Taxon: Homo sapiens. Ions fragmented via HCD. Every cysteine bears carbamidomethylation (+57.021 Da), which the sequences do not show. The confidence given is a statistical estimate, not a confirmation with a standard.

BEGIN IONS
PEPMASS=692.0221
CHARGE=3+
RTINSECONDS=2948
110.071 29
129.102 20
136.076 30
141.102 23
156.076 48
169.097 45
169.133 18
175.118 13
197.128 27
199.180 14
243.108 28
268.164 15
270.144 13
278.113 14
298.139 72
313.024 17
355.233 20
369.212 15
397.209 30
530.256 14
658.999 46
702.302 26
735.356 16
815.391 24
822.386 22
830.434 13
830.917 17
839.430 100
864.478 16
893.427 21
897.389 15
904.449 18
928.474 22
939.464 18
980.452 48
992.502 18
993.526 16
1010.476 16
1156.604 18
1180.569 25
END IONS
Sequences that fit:
1. VPAEPSSLLSLSASHNQLSH | 0.99
Mods: none
Precursor error: -2.2 ppm
Explained intensity: 66%
Backbone bonds with an ion: 11 of 19
Protein match: DISP complex protein LRCH3 (LRCH3, Q96II8)
Position in protein: 444-463
Peak annotations: 156.076: y1 +H, 243.108: y2 +S, 735.356: y6, 822.386: y7 +S, 893.427: y8 +A, 980.452: y9 +S, 1180.569: y11 +SL, 839.430: y16 2+, 939.464: y18 2+ +AE, 658.999: y19 3+ +P, 197.128: b2 +VP, 268.164: b3 +A, 397.209: b4 +E, 830.434: y16-H2O 2+, 830.917: y16-NH3 2+, 169.133: a2, 369.212: a4, 141.102: internal PA-CO, 169.097: internal PA, 298.139: internal PAE, 110.071: H immonium